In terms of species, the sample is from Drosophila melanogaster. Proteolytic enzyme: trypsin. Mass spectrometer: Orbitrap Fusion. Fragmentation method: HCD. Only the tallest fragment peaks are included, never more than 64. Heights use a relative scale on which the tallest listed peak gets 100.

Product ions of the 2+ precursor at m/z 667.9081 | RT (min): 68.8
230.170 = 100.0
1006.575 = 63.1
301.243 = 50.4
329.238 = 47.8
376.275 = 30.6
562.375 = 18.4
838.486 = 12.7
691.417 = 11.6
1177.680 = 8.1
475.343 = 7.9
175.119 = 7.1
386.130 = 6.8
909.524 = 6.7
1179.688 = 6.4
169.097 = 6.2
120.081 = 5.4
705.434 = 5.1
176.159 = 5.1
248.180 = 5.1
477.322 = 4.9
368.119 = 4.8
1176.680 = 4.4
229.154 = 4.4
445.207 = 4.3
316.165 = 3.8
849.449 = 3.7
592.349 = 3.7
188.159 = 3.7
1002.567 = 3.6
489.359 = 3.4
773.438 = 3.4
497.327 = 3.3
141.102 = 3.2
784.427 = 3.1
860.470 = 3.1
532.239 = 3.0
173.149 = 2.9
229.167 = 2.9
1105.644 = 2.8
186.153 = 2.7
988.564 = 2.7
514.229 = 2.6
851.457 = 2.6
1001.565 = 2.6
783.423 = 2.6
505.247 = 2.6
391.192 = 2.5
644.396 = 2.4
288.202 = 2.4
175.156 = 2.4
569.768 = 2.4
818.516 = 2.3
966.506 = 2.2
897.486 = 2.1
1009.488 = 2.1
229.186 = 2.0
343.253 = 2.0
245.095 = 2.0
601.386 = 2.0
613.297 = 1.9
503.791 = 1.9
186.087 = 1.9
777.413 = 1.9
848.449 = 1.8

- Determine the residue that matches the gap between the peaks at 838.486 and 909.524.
  Delta = 71.038; match: alanine (A) (residue mass 71.037).

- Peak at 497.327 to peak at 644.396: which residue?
  Peak-to-peak difference 147.069; matches phenylalanine (F), residue mass 147.068.

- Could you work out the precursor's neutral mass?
  Result 1333.802 Da; calc: (m/z − 1.00728) × 2.

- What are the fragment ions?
  * 376.275 = y1
* 475.343 = y2
* 562.375 = y3
* 691.417 = y4
* 838.486 = y5
* 909.524 = y6
* 1006.575 = y7
* 503.791 = y7^2
* 329.238 = b1
* 497.327 = b3
* 644.396 = b4
* 773.438 = b5
* 860.470 = b6
* 988.564 = y7-H2O
* 301.243 = a1
* 141.102 = int(PA-CO)
* 169.097 = int(PA)
* 316.165 = int(PAF)
* 445.207 = int(PAFE)
* 532.239 = int(PAFES)
* 120.081 = immonium F
* 230.170 = cleaved tag

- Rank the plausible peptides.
  [TMT6plex]-VPAFESVK[TMT6plex]
Certainty: near certain

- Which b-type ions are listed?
  b1, b3, b4, b5 and b6.

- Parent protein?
  FAD-dependent oxidoreductase domain-containing protein 1 (CG3270, A8WHM4), residues 349 to 356; the same sequence is also encoded elsewhere (other genes: 1).